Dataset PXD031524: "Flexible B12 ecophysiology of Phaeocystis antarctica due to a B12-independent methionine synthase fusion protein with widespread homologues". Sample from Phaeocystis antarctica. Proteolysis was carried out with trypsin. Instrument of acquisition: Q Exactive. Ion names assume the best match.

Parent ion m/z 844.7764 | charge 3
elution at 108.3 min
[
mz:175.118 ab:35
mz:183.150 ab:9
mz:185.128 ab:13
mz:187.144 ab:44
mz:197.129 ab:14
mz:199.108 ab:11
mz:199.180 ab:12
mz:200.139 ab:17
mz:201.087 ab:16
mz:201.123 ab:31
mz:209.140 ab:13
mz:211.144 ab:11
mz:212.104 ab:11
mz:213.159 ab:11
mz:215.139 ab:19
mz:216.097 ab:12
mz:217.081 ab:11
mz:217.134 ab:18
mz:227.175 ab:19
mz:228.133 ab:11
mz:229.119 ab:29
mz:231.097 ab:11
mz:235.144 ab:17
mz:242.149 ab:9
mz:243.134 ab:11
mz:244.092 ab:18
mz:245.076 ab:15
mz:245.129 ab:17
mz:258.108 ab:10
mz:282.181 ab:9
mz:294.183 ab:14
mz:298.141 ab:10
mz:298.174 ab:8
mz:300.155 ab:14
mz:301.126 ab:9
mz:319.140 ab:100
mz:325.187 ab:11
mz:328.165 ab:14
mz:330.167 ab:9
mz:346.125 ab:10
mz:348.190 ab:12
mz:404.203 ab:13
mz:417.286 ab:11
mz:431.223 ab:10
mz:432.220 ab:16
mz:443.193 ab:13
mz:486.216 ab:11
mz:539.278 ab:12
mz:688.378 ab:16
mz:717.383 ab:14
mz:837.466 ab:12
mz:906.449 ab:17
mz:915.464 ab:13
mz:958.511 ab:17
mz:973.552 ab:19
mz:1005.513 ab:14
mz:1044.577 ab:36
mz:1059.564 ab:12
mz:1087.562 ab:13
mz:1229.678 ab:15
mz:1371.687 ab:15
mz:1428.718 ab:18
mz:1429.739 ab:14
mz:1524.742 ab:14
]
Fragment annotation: 319.140 b3, 1428.718 y13, 958.511 y8, 432.220 b4, 1371.687 y12, 1005.513 b9, 717.383 y6, 1087.562 b10-NH3, 1059.564 y9, 348.190 internal FTV, 301.126 b3-H2O
Call: NGFILDPFTVGPTNTLQDLDNIK
Probability correct: 90%
Other contenders: none
Chemical formula: C114H178N28O37 | Theoretical neutral mass: 2531.2908 Da | Precursor error: +6.6 ppm | Explained intensity: 23% | Protein: Inosine-5'-monophosphate dehydrogenase (PANT1444_LOCUS21979, A0A7S0I6D9) | Position in protein: 121-143 | Taxon: Phaeocystis antarctica | Residues whose order the peaks leave open: N1-F3, L5-T9, P12-N14, L16-Q17, D18-K23